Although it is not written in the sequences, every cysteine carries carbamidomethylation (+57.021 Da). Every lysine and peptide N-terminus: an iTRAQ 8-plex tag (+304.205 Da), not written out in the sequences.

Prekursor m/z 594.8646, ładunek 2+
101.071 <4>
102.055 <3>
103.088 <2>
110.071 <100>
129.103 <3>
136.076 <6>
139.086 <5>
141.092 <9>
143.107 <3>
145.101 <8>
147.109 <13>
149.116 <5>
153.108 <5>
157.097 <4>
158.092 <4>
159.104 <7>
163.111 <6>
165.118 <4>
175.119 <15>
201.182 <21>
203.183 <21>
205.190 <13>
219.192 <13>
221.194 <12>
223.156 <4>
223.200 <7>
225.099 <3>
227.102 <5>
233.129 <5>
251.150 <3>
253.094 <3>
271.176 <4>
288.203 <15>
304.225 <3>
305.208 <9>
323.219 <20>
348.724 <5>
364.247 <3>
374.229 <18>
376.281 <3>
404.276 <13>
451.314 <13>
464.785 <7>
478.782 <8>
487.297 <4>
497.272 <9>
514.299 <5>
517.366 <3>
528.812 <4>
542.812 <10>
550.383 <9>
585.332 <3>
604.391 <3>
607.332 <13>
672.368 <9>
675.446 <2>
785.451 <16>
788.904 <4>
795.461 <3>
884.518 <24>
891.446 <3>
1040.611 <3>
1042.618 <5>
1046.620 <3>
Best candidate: VISAPELR (98%)
Theoretical neutral mass: 1187.7181 Da; Backbone bonds with an ion: 6 of 7; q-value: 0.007; Neutral mass: 1187.715 Da; Residues whose order the peaks leave open: P5-E6
Explained peaks: 785.451 y7, 175.119 y1, 288.203 y2, 404.276 b1, 497.272 y4-NH3, 672.368 y6, 514.299 y4, 271.176 y2-NH3, 158.092 y1-NH3, 585.332 y5, 102.055 imm E, 517.366 b2, 604.391 b3

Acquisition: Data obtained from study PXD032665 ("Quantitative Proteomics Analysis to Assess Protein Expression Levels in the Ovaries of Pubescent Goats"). Sample origin: Capra hircus. Sample details: strain: Anhui white goat; material: ovary; itraq mix: prepubertal and pubertal ovaries. Protein digestion was performed with trypsin. The data come from Q Exactive HF.